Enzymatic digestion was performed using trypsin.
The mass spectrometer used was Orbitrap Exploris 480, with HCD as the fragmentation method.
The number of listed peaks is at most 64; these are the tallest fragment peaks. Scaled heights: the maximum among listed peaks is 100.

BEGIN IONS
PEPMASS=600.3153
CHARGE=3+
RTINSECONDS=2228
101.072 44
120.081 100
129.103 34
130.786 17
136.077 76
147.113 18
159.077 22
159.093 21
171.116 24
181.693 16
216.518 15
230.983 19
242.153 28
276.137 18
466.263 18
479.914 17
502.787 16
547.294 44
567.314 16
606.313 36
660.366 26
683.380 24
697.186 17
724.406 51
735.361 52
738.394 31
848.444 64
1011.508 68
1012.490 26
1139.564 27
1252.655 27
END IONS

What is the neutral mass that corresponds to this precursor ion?
1797.924 Da [(m/z − 1.00728) × 3].

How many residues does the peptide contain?
15 residues in total.

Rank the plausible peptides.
{"TGFQLLQYLEEDSKK": "99%"}

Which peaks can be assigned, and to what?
[(120.081, "imm F"), (136.077, "imm Y"), (1011.508, "y8+"), (848.444, "y7+"), (735.361, "y6+"), (101.072, "imm Q"), (547.294, "b5+"), (606.313, "y5+"), (129.103, "y1-H2O+"), (738.394, "y12-H2O++"), (242.153, "int QL"), (1252.655, "y10+"), (1139.564, "y9+"), (660.366, "b6+"), (683.380, "y11++"), (159.077, "b2+"), (276.137, "int FQ"), (147.113, "y1+")]

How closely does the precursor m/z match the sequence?
Error +5.1 ppm vs. calculated m/z 600.3122.

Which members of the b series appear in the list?
b2, b5 and b6.

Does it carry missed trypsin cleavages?
Count: 1. Location: after K14.